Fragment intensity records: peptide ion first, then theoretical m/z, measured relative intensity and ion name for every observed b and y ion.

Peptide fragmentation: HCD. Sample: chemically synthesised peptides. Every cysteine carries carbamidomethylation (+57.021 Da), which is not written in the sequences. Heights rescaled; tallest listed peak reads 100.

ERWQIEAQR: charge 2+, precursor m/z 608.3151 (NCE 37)
(175.119,100) y1|(286.151,48) b2|(300.648,3) b4^2|(303.178,9) y2
(357.190,13) b5^2|(374.215,70) y3|(421.711,3) b6^2|(457.230,4) b7^2
(465.743,3) y7^2|(472.230,10) b3|(503.257,46) y4|(543.794,94) y8^2
(600.289,43) b4|(616.341,60) y5|(713.373,31) b5|(744.400,45) y6
(842.416,63) b6|(913.453,33) b7|(930.479,91) y7|(1041.511,22) b8

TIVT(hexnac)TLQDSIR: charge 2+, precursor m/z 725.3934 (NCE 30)
(175.119,12) y1|(215.139,100) b2|(314.207,25) b3|(375.235,35) y3
(416.730,5) y7^2|(490.262,16) y4|(618.321,31) y5|(731.405,38) y6
(832.452,52) y7

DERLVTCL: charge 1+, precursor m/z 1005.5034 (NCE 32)
(245.077,16) b2|(292.133,8) y2|(393.180,9) y3|(401.178,18) b3
(492.249,1) y4|(514.262,7) b4|(613.330,5) b5|(714.378,4) b6
(761.434,16) y6|(874.409,5) b7|(890.476,100) y7

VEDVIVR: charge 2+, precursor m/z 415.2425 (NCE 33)
(175.119,37) y1|(229.118,15) b2|(274.187,14) y2|(344.145,14) b3
(387.271,19) y3|(486.340,41) y4|(601.367,100) y5|(730.409,62) y6